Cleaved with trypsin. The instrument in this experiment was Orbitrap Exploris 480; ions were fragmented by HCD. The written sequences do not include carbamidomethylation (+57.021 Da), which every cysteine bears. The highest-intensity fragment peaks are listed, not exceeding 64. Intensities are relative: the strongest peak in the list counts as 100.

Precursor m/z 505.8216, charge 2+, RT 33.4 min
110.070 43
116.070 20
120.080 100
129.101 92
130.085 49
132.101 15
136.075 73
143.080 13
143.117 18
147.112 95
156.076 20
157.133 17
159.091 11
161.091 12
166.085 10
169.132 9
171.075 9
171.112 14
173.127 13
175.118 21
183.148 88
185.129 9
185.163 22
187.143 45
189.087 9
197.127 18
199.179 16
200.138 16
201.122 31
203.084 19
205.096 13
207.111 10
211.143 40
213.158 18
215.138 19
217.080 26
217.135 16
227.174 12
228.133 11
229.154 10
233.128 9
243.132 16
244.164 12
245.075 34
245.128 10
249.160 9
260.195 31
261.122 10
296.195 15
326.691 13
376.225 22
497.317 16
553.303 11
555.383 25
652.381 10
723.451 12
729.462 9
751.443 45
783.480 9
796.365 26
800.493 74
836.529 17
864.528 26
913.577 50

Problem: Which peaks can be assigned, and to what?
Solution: 129.101 (y1-H2O), 130.085 (y1-NH3), 147.112 (y1), 183.148 (a2), 211.143 (b2), 260.195 (y2), 326.691 (b6++), 376.225 (b7++), 553.303 (b5), 723.451 (a7), 729.462 (y6), 751.443 (b7), 800.493 (y7), 836.529 (a8), 864.528 (b8), 913.577 (y8)

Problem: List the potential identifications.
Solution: PLADRVVIK
Probability: 0.99

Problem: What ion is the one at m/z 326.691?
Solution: m/z 326.691 is identified as b6++, representing the first 6 residues (PLADRV), charge 2+.